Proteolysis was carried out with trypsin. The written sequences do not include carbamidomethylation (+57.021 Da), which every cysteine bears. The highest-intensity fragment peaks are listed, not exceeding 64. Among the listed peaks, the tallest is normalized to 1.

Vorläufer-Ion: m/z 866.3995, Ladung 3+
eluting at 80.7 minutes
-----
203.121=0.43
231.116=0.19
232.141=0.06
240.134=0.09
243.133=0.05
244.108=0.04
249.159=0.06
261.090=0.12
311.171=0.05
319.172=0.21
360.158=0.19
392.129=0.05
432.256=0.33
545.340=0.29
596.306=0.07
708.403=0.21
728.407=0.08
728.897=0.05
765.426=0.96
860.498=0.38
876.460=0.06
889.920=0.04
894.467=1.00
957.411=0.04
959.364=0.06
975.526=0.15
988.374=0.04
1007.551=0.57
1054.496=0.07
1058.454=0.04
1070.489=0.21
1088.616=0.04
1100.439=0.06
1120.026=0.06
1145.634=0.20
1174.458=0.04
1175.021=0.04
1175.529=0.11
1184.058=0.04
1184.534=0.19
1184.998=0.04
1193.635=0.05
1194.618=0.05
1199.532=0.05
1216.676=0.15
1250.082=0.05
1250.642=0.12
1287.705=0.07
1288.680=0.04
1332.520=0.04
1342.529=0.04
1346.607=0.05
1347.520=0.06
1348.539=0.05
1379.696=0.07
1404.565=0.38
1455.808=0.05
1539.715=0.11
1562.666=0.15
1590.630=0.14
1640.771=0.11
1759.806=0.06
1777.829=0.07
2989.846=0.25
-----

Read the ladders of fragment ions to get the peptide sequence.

The precursor ion (m/z 866.3995, charge 3+) has a neutral mass of 2596.177 Da.

y ladder as read from the C-terminus, with water plus a proton (19.018) as the base:
y2 232.141: +213.123 = a gap consistent with G + R, or N + V
y3 319.172: +87.031 = S
y4 432.256: +113.084 = L/I
y5 545.340: +113.084 = L/I
y6 708.403: +163.063 = Y
y7 765.426: +57.023 = G
y8 894.467: +129.041 = E
y9 1007.551: +113.084 = L/I
y10 1193.635: +186.084 = W
y11 1250.642: +57.007 = G
y12 1379.696: +129.054 = E
y13 1539.715: +160.019 = C(+57.02)
y14 1640.771: +101.056 = T
y15 1777.829: +137.058 = H
Subtracting the last y ion from MH+: 819.35 = an open gap

Reading the b ions from the N-terminus, with a proton (1.007) as the start:
b2 231.116: +230.109 = a gap consistent with E + T, or M + V
b3 360.158: +129.042 = E
b 957.411: +597.253 = an open gap
b 1058.454: +101.043 = T
b 1404.565: +346.111 = a gap consistent with C(+57.02) + W
b 1590.630: +186.065 = W

Between the cleavages of b 360.158 and y 1777.829, by the precursor mass: 460.20 = an open gap

Together the steps give [gap 230.109]E[gap 460.20]HTCEGWLEGYLLS[gap 213.123], with each open stretch written as its mass. I and L are not distinguished.

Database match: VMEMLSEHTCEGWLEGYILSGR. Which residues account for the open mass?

The gap of 230.109 is VM, calculated 230.109.
The gap of 460.20 is MLSE, calculated 460.199.
The gap of 213.123 is GR, calculated 213.123.
Total: 2596.176 Da calculated, 2596.177 Da from the precursor.

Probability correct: 0.99
Peaks accounted for:
a2: 203.121
b2: 231.116
y2: 232.141
LE internal: 243.133
GW internal: 244.108
ME internal: 261.090
y3: 319.172
b3: 360.158
MEM internal: 392.129
y4: 432.256
y5: 545.340
y6: 708.403
y7: 765.426
y8-18: 876.460
y8: 894.467
b8: 957.411
y9: 1007.551
b9: 1058.454
y20-18^2: 1175.021
y20-17^2: 1175.529
y10: 1193.635
y11: 1250.642
y12: 1379.696
b12: 1404.565
y13: 1539.715
b13: 1590.630
y14: 1640.771
y15-18: 1759.806
y15: 1777.829